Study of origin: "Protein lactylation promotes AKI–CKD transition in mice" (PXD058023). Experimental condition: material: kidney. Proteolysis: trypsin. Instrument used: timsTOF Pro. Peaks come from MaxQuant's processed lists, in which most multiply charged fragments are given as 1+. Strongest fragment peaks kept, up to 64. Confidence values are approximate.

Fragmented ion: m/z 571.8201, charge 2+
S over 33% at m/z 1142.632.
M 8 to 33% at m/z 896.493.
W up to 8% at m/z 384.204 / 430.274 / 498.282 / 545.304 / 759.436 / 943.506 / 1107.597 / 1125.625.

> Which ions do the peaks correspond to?
384.204 (b3), 430.274 (y4), 498.282 (y8++), 545.304 (y5), 759.436 (y6), 896.493 (y7), 1142.632 (parent)

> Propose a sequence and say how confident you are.
- FVHK[hydroxyisobutyryl]DLAAR (90%)

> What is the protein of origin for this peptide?
Inactive tyrosine-protein kinase transmembrane receptor ROR1 (Ror1, Q9Z139), residues 611 to 619 (not unique: other genes encoding it, 1).

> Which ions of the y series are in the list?
y4, y5, y6, y7 and y8.